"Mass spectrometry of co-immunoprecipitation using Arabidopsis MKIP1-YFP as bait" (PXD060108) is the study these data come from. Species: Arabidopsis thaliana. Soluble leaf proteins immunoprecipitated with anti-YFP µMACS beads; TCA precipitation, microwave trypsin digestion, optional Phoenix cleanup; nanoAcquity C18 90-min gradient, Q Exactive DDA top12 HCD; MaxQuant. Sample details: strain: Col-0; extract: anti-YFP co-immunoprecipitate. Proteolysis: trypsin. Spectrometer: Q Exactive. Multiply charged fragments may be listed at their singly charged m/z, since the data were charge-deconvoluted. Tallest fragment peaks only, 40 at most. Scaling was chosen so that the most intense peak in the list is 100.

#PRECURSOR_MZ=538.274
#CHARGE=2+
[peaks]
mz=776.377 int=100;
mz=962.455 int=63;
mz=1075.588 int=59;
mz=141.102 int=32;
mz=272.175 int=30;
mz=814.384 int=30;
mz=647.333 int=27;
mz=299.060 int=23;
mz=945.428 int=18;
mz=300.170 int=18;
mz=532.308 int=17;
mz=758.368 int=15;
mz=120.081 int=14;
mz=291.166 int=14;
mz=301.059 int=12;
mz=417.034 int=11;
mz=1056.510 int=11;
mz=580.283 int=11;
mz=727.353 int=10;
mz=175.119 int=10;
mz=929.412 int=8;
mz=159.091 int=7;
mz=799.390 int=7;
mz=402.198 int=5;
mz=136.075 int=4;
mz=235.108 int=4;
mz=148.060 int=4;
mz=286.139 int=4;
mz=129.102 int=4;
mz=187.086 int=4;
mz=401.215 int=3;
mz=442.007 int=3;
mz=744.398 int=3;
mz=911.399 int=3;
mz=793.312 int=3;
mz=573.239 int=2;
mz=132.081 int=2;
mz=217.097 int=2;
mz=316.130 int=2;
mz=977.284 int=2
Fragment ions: y3 +SGK 291.166 | y5 +IQ 532.308 | y6 +D 647.333 | y7 +E 776.377 | y8 +W 962.455 | b2 +IW 300.170 | y1-H2O 129.102 | y4-NH3 402.198 | y7-H2O 758.368 | y8-NH3 945.428 | a2 272.175 | a3 401.215 | int. WE 316.130 | imm. W 159.091
Candidate sequences:
1) IWEDIQSGK (confidence 99%)
Molecular formula: C48H74N12O16 | Theoretical neutral mass: 1074.5346 Da | Precursor neutral mass: 1074.533 Da